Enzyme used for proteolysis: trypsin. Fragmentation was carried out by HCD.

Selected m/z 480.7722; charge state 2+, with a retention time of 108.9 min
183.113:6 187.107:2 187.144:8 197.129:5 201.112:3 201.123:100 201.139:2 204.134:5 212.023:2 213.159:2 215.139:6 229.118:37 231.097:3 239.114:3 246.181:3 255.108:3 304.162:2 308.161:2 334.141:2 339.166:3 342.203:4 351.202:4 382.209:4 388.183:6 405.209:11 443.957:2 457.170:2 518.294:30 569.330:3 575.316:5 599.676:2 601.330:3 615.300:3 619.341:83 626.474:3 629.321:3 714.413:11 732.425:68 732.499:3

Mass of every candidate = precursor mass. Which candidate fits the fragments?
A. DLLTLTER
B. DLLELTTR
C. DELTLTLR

Answer A: DLLTLTER. The b and y ion matches total 7 for A, 4 for B and 0 for C.

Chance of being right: 99%
Identified fragments: 304.162 (y(2)+ +ER), 405.209 (y(3)+ +T), 518.294 (y(4)+ +L), 619.341 (y(5)+ +T), 732.425 (y(6)+ +L), 229.118 (b(2)+ +DL), 342.203 (b(3)+ +L), 388.183 (y(3)-NH3+), 601.330 (y(5)-H2O+), 714.413 (y(6)-H2O+), 201.123 (a(2)+), 187.144 (int. LT-CO), 197.129 (int. LT-H2O), 215.139 (int. LT), 231.097 (int. TE)